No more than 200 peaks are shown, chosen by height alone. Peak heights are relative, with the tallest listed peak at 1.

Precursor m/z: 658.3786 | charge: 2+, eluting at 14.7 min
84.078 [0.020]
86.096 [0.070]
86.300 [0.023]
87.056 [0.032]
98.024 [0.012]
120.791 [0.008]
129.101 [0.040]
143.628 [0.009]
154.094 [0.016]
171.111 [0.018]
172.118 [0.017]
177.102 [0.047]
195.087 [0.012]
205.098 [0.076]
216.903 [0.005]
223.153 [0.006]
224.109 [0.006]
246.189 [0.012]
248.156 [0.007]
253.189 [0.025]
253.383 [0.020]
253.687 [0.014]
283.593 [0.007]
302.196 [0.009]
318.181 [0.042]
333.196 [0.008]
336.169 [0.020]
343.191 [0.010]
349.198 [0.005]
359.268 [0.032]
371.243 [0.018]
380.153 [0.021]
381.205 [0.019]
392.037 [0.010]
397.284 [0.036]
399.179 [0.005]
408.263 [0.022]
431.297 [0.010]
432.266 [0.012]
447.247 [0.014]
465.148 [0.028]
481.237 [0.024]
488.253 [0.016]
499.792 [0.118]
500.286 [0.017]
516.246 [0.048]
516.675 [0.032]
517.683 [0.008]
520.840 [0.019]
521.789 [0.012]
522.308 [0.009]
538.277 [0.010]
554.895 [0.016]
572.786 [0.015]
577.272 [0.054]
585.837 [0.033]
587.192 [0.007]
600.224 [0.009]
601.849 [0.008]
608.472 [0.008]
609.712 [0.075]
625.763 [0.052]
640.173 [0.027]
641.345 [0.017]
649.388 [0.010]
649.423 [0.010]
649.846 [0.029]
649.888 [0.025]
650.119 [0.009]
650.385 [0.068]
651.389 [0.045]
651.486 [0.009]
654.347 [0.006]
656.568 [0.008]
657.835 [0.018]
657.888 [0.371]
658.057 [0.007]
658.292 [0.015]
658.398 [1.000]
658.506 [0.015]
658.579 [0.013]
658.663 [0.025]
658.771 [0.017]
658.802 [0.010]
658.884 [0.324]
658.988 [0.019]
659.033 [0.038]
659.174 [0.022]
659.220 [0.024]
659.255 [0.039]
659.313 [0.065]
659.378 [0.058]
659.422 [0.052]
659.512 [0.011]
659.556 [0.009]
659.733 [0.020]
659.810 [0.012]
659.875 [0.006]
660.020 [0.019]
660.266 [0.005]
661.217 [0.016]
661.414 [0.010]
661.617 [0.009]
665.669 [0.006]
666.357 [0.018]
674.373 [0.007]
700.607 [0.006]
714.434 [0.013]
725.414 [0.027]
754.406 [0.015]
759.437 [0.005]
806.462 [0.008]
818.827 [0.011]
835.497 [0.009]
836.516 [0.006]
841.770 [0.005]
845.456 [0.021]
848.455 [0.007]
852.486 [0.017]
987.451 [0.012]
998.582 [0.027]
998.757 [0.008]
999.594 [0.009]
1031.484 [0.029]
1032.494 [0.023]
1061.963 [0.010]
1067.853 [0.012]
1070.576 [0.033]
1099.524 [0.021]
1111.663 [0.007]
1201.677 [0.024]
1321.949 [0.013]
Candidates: {"GFIYGKPGHLVK": "95%"}
Mods: none | Intensity explained: 15% | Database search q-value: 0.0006 | Organism: Equus caballus
Peak identities:
| m/z | ion |
|---|---|
| 86.096 | imm L/I |
| 129.101 | y1-H2O |
| 177.102 | a2 |
| 205.098 | b2 |
| 318.181 | b3 |
| 359.268 | y3 |
| 481.237 | b4 |
| 499.792 | y9++ |
| 538.277 | b5 |
| 650.385 | y6 |
| 651.389 | y6 iso1 |
| 666.357 | b6 |
| 998.582 | y9 |
| 999.594 | y9 iso1 |
| 1070.576 | b10 |
| 1111.663 | y10 |

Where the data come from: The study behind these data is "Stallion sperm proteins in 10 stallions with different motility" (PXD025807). Sample source (organism): Equus caballus. The sample: material: spermatozoa; method: reversed-phase UHPLC, positive ESI, Q-TOF, auto MS/MS, label-free. The peptides result from digestion with trypsin. Tandem mass spectra were obtained by CID.